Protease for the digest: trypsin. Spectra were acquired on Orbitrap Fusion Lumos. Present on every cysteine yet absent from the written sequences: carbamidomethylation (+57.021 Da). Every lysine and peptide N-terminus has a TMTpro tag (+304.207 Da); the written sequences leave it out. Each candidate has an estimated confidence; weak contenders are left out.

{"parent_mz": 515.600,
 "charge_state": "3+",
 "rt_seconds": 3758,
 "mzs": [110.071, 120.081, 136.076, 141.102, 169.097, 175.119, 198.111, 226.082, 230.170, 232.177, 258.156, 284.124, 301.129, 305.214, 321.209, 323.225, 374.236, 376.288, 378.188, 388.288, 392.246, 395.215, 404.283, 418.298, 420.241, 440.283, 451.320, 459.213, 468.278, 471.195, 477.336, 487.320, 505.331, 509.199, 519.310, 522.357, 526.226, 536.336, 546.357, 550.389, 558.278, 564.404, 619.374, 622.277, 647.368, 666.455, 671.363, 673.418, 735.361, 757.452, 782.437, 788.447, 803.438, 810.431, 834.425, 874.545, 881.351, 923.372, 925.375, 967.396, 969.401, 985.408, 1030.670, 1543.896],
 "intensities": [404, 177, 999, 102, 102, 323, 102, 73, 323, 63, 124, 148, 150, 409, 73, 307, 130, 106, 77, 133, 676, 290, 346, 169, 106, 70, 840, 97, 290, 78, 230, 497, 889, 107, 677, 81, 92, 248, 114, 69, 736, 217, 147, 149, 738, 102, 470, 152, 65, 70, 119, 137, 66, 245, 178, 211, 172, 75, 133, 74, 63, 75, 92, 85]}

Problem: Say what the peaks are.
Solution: 110.071 is imm. H, 136.076 is imm. Y, 175.119 is y_1, 258.156 is y_2-CH4SO, 305.214 is tag ion, 376.288 is a_1, 395.215 is y_3-CH4SO, 404.283 is b_1, 459.213 is y_3, 519.310 is b_2, 558.278 is y_4-CH4SO, 619.374 is a_3, 622.277 is y_4, 647.368 is b_3, 671.363 is y_5-CH4SO, 735.361 is y_5, 782.437 is a_4, 810.431 is b_4, 834.425 is y_6-CH4SO

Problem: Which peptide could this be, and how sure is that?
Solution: {"VDQYLYHM(ox)R": "99%"}

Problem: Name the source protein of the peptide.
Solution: Hexokinase-2 (Hk2, O08528), residues 22 to 30.

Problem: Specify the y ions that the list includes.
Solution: y1, y3, y4 and y5.

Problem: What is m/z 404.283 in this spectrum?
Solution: Identity of m/z 404.283: b_1 - the first residue (V), charge 1+.